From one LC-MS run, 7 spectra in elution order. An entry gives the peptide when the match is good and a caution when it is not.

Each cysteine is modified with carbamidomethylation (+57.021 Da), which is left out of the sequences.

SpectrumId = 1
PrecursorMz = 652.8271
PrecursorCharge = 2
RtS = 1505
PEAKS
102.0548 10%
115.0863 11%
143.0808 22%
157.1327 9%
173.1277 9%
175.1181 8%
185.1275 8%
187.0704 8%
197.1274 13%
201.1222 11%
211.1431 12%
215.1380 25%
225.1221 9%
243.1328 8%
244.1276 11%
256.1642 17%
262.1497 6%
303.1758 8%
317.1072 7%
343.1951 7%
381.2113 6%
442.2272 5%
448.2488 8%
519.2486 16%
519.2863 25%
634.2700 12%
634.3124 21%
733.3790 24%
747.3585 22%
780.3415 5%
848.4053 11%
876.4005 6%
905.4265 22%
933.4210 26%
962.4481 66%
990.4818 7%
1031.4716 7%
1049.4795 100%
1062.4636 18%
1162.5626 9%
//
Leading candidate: AALSGGDVDASVSR
Estimated confidence: very high
Error: +2.2 ppm; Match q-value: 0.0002; Protein match: Metalloendopeptidase (LOC116306207, A0A6P8J3F8); Position in protein: 41-54
Explained peaks:
mz,ion
115.09,a2
143.08,b2
157.13,int(AL-CO)
173.13,int(LS-CO)
175.12,y1
185.13,int(AL)
187.07,int(DA)
201.12,int(LS)
256.16,b3
262.15,y2
317.11,int(SGGD)
343.20,b4
448.25,y4
519.29,y5
634.31,y6
733.38,y7
848.41,y8
905.43,y9
962.45,y10
1031.47,y11-H2O
1049.48,y11
1162.56,y12

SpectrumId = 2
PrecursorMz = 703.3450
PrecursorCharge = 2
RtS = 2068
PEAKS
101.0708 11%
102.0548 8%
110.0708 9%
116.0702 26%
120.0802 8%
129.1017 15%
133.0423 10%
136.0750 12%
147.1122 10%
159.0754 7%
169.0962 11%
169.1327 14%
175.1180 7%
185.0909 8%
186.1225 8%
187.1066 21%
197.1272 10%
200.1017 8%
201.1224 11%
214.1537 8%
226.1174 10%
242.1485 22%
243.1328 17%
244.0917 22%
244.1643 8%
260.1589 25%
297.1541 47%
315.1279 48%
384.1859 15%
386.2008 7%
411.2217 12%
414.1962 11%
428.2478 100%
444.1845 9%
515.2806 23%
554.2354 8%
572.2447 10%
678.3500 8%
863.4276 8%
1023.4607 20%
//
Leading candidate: GQHLLEGQCPVAP
Estimated confidence: high
Error: -4.6 ppm; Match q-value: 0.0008
Explained peaks:
mz,ion
101.07,Imm-Q
102.05,Imm-E
110.07,Imm-H
116.07,y1
133.04,Imm-C(cam)
169.10,y2-H2O
187.11,y2
678.35,b6
863.43,b8
1023.46,b9

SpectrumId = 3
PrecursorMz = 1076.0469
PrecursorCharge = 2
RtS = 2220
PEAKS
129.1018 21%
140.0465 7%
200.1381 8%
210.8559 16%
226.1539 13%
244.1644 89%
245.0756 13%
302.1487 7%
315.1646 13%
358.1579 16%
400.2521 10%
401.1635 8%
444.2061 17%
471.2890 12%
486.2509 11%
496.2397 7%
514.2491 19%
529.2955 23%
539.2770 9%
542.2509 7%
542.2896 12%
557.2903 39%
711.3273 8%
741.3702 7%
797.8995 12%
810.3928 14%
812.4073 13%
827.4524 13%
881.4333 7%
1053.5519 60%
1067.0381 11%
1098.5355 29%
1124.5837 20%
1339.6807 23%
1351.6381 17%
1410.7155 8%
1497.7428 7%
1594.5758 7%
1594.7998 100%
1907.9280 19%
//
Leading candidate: none found

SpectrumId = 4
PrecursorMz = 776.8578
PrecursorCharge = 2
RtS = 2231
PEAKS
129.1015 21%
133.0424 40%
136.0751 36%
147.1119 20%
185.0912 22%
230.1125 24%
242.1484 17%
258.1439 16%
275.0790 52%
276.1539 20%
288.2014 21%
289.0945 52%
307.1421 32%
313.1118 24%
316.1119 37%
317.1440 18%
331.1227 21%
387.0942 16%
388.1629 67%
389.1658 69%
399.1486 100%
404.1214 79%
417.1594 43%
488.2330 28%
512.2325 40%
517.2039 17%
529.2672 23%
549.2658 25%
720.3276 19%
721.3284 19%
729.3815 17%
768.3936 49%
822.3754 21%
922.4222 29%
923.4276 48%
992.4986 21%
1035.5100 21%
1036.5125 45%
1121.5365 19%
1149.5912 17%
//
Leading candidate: CNELLTTGQ(+0.98)LDCK
Estimated confidence: moderate
Explained peaks:
mz,ion
129.10,y1-H2O
133.04,a1
147.11,y1
275.08,b2
307.14,y2
387.09,b3-NH3
389.17,int(TTGQ(+0.98))
404.12,b3
517.20,b4
721.33,y6
822.38,y7
923.43,y8
1036.51,y9
1149.59,y10

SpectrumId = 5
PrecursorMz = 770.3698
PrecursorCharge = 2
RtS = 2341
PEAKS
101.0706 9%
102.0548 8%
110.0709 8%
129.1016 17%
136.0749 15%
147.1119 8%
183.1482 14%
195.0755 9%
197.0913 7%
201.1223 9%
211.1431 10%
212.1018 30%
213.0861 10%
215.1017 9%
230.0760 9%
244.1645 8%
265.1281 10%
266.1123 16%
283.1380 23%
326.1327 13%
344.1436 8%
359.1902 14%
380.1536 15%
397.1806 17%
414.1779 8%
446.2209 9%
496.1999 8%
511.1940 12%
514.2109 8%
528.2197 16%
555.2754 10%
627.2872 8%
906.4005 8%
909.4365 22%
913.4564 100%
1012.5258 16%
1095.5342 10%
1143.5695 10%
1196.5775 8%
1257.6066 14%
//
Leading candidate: NPANMVPGIEASPDK
Estimated confidence: high
Error: -9.6 ppm; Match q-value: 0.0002; Protein match: Catalase (LOC116300772, A0A6P8IFP3); Position in protein: 332-346
Explained peaks:
mz,ion
102.05,Imm-E
129.10,y1-H2O
147.11,y1
195.08,b2-NH3
212.10,b2
213.09,int(PD)
265.13,b3-H2O
266.11,b3-NH3
283.14,b3
359.19,y3
380.15,b4-NH3
397.18,b4
414.18,int(PANM)
446.22,y4
511.19,b5-NH3
528.22,b5
555.28,int(PGIEAS)
627.29,b6
913.46,y9
1012.53,y10
1143.57,y11
1257.61,y12

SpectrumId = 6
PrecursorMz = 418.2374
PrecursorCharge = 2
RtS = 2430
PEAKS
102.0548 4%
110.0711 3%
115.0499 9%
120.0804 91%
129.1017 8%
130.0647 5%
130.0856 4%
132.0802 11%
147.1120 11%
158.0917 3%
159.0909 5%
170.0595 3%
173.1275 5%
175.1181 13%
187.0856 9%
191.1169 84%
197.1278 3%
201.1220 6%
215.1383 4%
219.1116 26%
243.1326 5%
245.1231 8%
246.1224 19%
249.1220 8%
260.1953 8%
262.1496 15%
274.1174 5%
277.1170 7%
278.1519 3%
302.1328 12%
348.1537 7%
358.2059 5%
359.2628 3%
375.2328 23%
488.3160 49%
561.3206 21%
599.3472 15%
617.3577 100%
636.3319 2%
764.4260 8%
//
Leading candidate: AFELLSR
Estimated confidence: very high
Error: +0.4 ppm; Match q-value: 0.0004; Protein match: Aspartate aminotransferase (LOC116291719, A0A6P8HQA5); Position in protein: 120-126
Explained peaks:
mz,ion
102.05,Imm-E
120.08,Imm-F
158.09,y1-NH3
173.13,int(LS-CO)
175.12,y1
191.12,a2
201.12,int(LS)
215.14,int(EL-CO)
219.11,b2
243.13,int(EL)
245.12,y2-NH3
249.12,int(FE-CO)
262.15,y2
277.12,int(FE)
348.15,b3
358.21,y3-NH3
375.23,y3
488.32,y4
599.35,y5-H2O
617.36,y5
764.43,y6

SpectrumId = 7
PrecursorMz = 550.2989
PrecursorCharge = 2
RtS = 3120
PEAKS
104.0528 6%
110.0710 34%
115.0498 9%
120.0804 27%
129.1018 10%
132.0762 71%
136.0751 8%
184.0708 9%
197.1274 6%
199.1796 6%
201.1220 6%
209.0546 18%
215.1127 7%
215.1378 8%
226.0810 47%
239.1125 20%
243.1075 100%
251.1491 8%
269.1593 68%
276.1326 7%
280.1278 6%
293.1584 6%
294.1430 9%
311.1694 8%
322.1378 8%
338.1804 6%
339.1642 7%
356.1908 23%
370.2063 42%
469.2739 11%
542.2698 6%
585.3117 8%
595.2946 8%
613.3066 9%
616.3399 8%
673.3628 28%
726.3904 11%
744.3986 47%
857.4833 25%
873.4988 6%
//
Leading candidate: NQIAGFVTHL
Estimated confidence: very high
Error: +1.0 ppm; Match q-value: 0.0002; Protein match: Small ribosomal subunit protein eS17 (LOC116303643, A0A6P8IRT2); Position in protein: 48-57
Explained peaks:
mz,ion
110.07,Imm-H
120.08,Imm-F
201.12,int(VT)
215.11,a2
226.08,b2-NH3
239.11,int(TH)
243.11,b2
251.15,y2-H2O
269.16,y2
276.13,int(AGF)
338.18,b3-H2O
339.16,b3-NH3
356.19,b3
370.21,y3
469.27,y4
613.31,b6-H2O
616.34,y5
673.36,y6
726.39,y7-H2O
744.40,y7
857.48,y8

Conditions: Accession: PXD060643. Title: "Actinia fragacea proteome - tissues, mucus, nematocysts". Species of origin: Actinia fragacea. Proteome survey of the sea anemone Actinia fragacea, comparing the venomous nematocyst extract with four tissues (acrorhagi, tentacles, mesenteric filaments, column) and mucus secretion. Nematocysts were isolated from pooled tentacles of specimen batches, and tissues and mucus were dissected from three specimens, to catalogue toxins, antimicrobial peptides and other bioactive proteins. Sample conditions: extract: SDT buffer protein extract, trypsin digest. Proteolytic enzyme: trypsin. MS/MS acquired on Q Exactive HF.